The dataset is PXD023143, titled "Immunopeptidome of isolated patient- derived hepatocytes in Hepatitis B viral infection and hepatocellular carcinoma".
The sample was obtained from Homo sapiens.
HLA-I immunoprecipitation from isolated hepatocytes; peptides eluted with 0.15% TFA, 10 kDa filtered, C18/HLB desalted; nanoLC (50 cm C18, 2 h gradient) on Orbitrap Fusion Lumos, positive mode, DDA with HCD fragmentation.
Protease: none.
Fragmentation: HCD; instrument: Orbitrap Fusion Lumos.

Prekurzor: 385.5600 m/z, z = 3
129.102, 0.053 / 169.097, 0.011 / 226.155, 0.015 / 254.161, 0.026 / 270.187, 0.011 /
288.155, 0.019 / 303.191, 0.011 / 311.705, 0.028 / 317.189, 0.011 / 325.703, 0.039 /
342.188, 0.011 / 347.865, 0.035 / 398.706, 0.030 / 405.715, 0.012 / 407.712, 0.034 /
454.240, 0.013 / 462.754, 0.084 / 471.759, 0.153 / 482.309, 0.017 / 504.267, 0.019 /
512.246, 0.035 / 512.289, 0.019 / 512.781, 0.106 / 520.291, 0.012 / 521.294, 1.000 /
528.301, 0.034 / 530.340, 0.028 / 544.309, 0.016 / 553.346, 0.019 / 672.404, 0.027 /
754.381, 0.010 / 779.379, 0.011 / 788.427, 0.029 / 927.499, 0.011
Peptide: IPREEQRKV
Posterior probability: 90%
Modifications: none | Chemical formula: C49H87N17O15 | Precursor mass error: +1.2 ppm | Cleavages seen: 3 of 8 | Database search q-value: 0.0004 | Source protein: ATP-dependent RNA helicase A (DHX9, Q08211) | Species: Homo sapiens | Measured neutral mass: 1153.658 Da | Order taken from the database: P2-R3, Q6-V9
Marked peaks: 254.161: int(PR); 347.865: y8³⁺; 512.246: int(PREE); 512.289: y8-H2O²⁺; 512.781: y8-NH3²⁺; 521.294: y8²⁺; 530.340: y4; 788.427: y6; 927.499: y7-NH3